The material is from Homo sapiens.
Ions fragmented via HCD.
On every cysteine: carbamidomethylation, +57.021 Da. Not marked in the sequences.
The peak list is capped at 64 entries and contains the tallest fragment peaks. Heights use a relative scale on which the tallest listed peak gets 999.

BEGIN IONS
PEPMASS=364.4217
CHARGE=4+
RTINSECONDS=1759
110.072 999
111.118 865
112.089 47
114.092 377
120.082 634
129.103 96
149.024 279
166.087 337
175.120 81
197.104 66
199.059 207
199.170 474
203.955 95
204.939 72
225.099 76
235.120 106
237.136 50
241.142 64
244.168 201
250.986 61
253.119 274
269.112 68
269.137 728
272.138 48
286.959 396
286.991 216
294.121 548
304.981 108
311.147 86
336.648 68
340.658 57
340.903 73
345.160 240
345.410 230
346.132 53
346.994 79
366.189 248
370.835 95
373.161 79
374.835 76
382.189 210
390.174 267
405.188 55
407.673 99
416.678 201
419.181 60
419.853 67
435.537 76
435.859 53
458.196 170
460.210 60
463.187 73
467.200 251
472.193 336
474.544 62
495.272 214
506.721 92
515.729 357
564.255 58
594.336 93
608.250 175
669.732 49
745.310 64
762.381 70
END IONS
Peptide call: NGRPPTSHSMHSF [firm]
Mods: none; Formula: C61H91N21O19S; Intensity explained: 34%; Protein's organism: Homo sapiens; Neutral mass: 1453.658 Da; Order not shown by the fragments: N1-R3, S9-M10
Assigned peaks:
ion	m/z
imm(H)	110.072
imm(F)	120.082
y9++	515.729
y1	166.087
y2	253.119
y3	390.174
y8++	467.200
y7++	416.678
y5	608.250
y8-H2O++	458.196
y7-H2O++	407.673
y9-H2O++	506.721
b3-NH3	311.147
y6++	373.161
y6	745.310
y10++	564.255
imm(R-NH3)	112.089